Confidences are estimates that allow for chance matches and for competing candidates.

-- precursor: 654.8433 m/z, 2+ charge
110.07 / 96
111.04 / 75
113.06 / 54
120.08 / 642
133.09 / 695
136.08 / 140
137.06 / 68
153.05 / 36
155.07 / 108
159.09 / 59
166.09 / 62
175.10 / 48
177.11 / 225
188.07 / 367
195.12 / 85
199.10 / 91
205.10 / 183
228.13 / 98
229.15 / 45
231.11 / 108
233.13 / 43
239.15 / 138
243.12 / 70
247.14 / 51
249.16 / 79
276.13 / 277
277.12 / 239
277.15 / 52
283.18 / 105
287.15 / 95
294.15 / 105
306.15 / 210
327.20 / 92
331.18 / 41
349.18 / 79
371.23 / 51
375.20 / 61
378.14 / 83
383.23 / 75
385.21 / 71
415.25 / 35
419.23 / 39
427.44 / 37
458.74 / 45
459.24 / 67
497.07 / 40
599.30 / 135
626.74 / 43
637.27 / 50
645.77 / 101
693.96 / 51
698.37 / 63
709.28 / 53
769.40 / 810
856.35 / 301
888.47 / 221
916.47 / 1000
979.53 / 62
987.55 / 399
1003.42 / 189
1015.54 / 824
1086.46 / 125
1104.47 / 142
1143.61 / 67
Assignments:
- y1 +F, 166.09
- y2 +Q, 294.15
- b5, 599.30
- b6 +V, 698.37
- b7 +A, 769.40
- b7 2+, 385.21
- b8 +F, 916.47
- b8 2+, 458.74
- b9 +V, 1015.54
- b10 +Q, 1143.61
- y2-H2O, 276.13
- y2-NH3, 277.12
- y3-H2O, 375.20
- a8, 888.47
- a9, 987.55
- imm. F, 120.08
Candidates:
  RPVMDVAFVQF, confident, 99%
Intensity explained: 49%; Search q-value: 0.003; Precursor neutral mass: 1307.672 Da
Further peaks fit a co-eluting peptide: HEEPESFFTW (2+), giving y1 205.10, y2 306.15, b6 709.28, b7 856.35, b8 1003.42, b9 1104.47

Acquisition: Organism: Homo sapiens. Recorded for this sample: material: primary tumor tissue (sigmoid colon); clinical group: colon adenocarcinoma; extract: HLA class I peptides (W6/32 immunoprecipitation). Protease treatment was omitted before the peptides were measured. Instrument of acquisition: Orbitrap Ascend.